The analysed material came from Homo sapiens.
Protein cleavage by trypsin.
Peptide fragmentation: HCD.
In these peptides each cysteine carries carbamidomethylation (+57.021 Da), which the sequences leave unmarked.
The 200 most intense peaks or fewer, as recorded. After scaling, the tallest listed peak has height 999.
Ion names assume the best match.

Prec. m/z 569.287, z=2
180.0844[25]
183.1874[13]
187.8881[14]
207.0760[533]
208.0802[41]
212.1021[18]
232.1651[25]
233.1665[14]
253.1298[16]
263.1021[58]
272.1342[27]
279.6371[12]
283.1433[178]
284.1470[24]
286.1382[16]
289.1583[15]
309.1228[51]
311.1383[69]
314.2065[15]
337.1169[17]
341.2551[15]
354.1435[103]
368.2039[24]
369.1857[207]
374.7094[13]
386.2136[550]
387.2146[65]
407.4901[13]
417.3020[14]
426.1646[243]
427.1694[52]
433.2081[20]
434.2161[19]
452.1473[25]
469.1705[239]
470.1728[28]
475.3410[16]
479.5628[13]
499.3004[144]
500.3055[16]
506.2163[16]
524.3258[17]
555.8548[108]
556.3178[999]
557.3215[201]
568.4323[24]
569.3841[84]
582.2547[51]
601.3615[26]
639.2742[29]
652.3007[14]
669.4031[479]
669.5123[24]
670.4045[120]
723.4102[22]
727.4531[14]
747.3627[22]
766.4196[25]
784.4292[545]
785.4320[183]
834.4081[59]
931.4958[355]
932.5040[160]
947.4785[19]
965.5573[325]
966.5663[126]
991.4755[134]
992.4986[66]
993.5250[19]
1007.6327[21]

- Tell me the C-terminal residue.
  That is arginine (R).

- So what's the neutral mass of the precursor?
  Mass (neutral) 1136.559 Da, computed as (m/z − 1.00728) × 2.

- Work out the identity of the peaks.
  289.1583: y2 +NR; 386.2136: y3 +P; 499.3004: y4 +L; 556.3178: y5 +G; 669.4031: y6 +L; 784.4292: y7 +D; 931.4958: y8 +F; 207.0760: b1 +(carb)-Y; 354.1435: b2 +F; 469.1705: b3 +D; 582.2547: b4 +L; 639.2742: b5 +G; 272.1342: y2-NH3; 368.2039: y3-H2O; 369.1857: y3-NH3; 766.4196: y7-H2O; 212.1021: internal PN; 263.1021: internal FD; 286.1382: internal DLG; 433.2081: internal FDLG; 208.0802: b1 isotope; 387.2146: y3 isotope; 470.1728: b3 isotope; 500.3055: y4 isotope; 557.3215: y5 isotope; 670.4045: y6 isotope; 785.4320: y7 isotope; 932.5040: y8 isotope

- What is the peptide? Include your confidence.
  (carb)-YFDLGLPNR, high

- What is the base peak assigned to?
  The m/z 556.3178 peak is y5, meaning the last 5 residues (GLPNR), charge 1+.

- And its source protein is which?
  Isocitrate dehydrogenase [NADP], mitochondrial (IDH2, P48735), residues 81 to 89.

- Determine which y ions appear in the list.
  y2, y3, y4, y5, y6, y7 and y8.